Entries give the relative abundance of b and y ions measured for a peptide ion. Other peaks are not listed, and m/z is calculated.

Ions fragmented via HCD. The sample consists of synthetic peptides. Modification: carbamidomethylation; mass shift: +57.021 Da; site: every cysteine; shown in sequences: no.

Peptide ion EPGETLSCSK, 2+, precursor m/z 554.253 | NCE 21
147.113 70 y1
227.103 10 b2
234.145 110 y2
348.173 30 y6++
394.175 200 y3
412.695 10 y7++
413.167 10 b4
441.205 190 y8++
481.208 999 y4
489.732 80 y9++
594.292 559 y5
695.339 919 y6
824.382 30 y7
881.403 190 y8

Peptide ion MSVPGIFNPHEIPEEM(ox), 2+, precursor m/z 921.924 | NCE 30
166.053 190 y1
219.080 180 b2
295.096 130 y2
318.148 50 b3
521.191 999 y4
585.307 20 b6
634.275 120 y5
710.358 20 b13++
763.353 380 y13++
812.887 20 y14++
846.418 10 b8
900.377 50 y7
997.430 140 y8
1111.472 50 y9
1209.572 50 b11
1258.541 140 y10
1322.656 70 b12
1371.625 20 y11
1428.646 20 y12
1525.699 130 y13

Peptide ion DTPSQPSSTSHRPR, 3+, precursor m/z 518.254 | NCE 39
175.119 60 y1
217.082 90 b2
272.172 140 y2
377.209 30 y6++
420.725 60 y7++
428.273 10 y3
464.241 130 y8++
512.768 999 y9++
565.332 10 y4
576.797 80 y10++
620.313 440 y11++
668.839 320 y12++
927.476 30 y8
1024.528 110 y9

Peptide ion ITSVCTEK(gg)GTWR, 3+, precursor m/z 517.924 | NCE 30
175.119 170 y1
215.139 390 b2
302.171 10 b3
361.198 150 y2
381.206 80 y5++
445.728 20 y6++
462.246 100 y3
496.251 80 y7++
519.267 839 y4
576.267 999 y8++
625.801 310 y9++
669.317 460 y10++
689.327 30 b11++
719.841 559 y11++
761.405 440 y5
791.360 20 b7
890.448 340 y6
991.496 579 y7
1151.526 579 y8
1250.595 50 y9

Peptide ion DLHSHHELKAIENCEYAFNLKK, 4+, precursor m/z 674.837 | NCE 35
147.113 689 y1
217.139 60 y5+++
229.118 210 b2
275.208 589 y2
325.205 50 y5++
360.724 120 y6++
364.167 190 b6++
366.177 539 b3
388.292 240 y3
428.688 410 b7++
442.255 170 y7++
453.209 210 b4
470.909 70 b12+++
485.230 190 b8++
502.335 380 y4
508.923 170 b13+++
549.278 270 b9++
562.267 330 b14+++
584.797 460 b10++
586.792 90 y9++
590.268 290 b5
605.281 100 b15+++
641.339 310 b11++
649.403 659 y5
705.860 509 b12++
708.335 190 y11++
727.327 170 b6
762.881 320 b13++
842.897 290 b14++
856.370 320 b7
883.504 999 y7
907.418 370 b15++
969.454 300 b8
1012.546 270 y8
1097.549 80 b9
1172.577 90 y9

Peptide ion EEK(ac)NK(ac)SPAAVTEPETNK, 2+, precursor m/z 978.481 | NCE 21
147.113 10 y1
261.156 40 y2
362.203 60 y3
429.198 80 b3
543.241 50 b4
588.299 999 y5
713.346 240 b5
717.341 160 y6
800.378 250 b6
818.389 410 y7
849.439 150 y15++
917.457 290 y8
968.468 50 b8
988.495 150 y9
1039.505 100 b9
1138.574 150 b10
1156.584 769 y11
1239.622 60 b11
1243.616 470 y12
1368.664 220 b12
1413.722 70 y13
1527.765 80 y14

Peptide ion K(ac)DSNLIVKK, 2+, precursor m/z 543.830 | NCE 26
147.113 400 y1
275.208 559 y2
286.140 619 b2
373.172 150 b3
374.276 490 y3
401.263 40 y7++
487.215 110 b4
487.360 280 y4
600.299 420 b5
600.444 120 y5
713.383 320 b6
714.487 110 y6
801.519 999 y7
812.451 200 b7
916.546 579 y8

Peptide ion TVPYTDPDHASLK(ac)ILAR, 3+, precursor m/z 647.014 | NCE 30
175.119 100 y1
201.123 350 b2
246.156 50 y2
321.719 20 y5++
359.240 80 y3
472.324 100 y4
525.825 100 y9++
631.864 719 y11++
642.430 80 y5
689.378 170 y12++
739.902 629 y13++
755.514 70 y6
821.433 519 y14++
842.546 330 y7
847.443 70 b15++
869.960 999 y15++
913.583 180 y8
1050.642 60 y9
1262.722 150 y11
1837.981 20 y16